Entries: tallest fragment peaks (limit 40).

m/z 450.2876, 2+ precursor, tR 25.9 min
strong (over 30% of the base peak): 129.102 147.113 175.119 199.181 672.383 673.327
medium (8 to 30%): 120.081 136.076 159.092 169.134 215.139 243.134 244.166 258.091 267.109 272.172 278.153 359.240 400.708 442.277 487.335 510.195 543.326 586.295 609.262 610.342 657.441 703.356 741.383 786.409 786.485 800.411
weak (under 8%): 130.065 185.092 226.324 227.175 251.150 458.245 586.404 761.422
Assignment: LEAVALRK
Chance of being right: 98%
PTMs: none | Theoretical neutral mass: 898.5600 Da | Error: +0.7 ppm | Intensity explained: 30% | Source protein: Sorting nexin-30 (Snx30, A0A0G2JUF2) | Position in protein: 355-362 | Taxon: Rattus norvegicus | Order taken from the database: A5-R7
Peaks accounted for: 129.10 y1-H2O | 147.11 y1 | 215.14 a2 | 243.13 b2 | 487.34 y4 | 586.40 y5 | 657.44 y6 | 786.49 y7
Probably mixed in: HEAGDVMGGHAIR (3+, m/z 450.55): 175.12 y1 | 267.11 b2 | 359.24 y3 | 510.20 b5 | 609.26 b6 | 610.34 y6 | 741.38 y7

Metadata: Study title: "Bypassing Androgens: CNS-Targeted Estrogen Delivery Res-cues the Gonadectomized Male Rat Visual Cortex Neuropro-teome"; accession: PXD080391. The origin of the sample is Rattus norvegicus. Protein cleavage by trypsin. The data come from Orbitrap Exploris 480.